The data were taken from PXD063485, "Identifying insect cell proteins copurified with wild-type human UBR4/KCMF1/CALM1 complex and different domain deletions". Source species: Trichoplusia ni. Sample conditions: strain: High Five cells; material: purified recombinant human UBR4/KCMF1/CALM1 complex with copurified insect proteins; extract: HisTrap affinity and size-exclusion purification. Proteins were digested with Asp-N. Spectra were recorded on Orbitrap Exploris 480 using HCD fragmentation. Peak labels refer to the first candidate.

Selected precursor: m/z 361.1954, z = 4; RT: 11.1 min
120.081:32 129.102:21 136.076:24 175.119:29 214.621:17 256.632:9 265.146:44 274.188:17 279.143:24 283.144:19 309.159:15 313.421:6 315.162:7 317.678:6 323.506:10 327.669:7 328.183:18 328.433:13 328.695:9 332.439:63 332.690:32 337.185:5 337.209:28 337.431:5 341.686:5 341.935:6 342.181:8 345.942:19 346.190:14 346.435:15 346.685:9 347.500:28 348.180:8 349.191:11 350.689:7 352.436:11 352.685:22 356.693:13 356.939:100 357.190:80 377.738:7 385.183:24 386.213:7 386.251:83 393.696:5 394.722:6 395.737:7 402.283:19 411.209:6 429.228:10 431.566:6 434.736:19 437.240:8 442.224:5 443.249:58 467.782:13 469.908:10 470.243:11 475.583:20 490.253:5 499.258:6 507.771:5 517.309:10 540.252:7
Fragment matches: 175.119 y1 +R, 274.188 y2 +V, 402.283 y3 +K, 517.309 y4 +D, 337.209 y5^2 +R, 394.722 y6^2 +D, 443.249 y7^2 +P, 507.771 y8^2 +E, 332.439 y10^4 +RR, 214.621 b3^2 +DRR, 279.143 b4^2 +E, 327.669 b5^2 +P, 385.183 b6^2 +D, 309.159 b7^3 +R, 347.500 b8^3 +D, 328.695 y5-NH3^2, 386.213 y6-NH3^2, 434.736 y7-NH3^2, 499.258 y8-NH3^2, 411.209 b3-NH3, 540.252 b4-NH3, 356.693 parent-H2O^4, 356.939 parent-NH3^4, 332.690 y10^4 M+1, 357.190 parent-NH3^4 M+1
Call: DRREPDRDKVR [0.99]
Modifications: none | Molecular formula: C57H100N24O20 | Mass error: -1.4 ppm | Explained intensity: 54% | Backbone bonds with an ion: 9 of 10 | From protein: RNA-binding protein with serine-rich domain 1-A-like isoform X1 (LOC113498912, A0A7E5W2Y7) | Protein positions: 94-104